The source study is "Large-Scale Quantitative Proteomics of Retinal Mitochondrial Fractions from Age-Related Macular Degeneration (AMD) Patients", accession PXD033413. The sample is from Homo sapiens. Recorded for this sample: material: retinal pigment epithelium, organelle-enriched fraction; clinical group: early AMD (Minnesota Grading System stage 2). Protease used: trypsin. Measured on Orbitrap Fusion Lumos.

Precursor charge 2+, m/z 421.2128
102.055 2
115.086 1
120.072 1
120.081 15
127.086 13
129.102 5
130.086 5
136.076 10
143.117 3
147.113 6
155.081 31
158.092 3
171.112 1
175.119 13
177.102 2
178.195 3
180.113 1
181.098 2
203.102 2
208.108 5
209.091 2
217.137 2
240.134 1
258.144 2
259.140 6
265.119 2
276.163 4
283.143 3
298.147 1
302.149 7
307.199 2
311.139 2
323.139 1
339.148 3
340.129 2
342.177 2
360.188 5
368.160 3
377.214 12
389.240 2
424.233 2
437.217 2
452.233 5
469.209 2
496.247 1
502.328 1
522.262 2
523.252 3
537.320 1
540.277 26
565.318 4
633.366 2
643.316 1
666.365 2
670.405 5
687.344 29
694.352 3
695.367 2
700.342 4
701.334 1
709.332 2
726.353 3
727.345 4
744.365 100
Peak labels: 120.081 F immonium, 127.086 a2, 136.076 Y immonium, 155.081 b2, 158.092 y1-NH3, 175.119 y1, 203.102 internal TT, 259.140 y2-NH3, 265.119 internal YT, 276.163 y2, 283.143 internal FY-CO, 302.149 b3, 311.139 internal FY, 360.188 y3-NH3, 368.160 internal GFY, 377.214 y3, 469.209 internal GFYT, 522.262 y4-H2O, 523.252 y4-NH3, 540.277 y4, 687.344 y5, 726.353 y6-H2O, 727.345 y6-NH3, 744.365 y6
Best hit: PGFYTTR (prob. 99%)
Mods: none | Chemical formula: C39H56N10O11 | Mass error: -2.3 ppm | Bonds covered: 6 of 6 | From protein: Trifunctional enzyme subunit alpha, mitochondrial (HADHA, P40939) | Termini: one end was not made by the enzyme | Order not shown by the fragments: none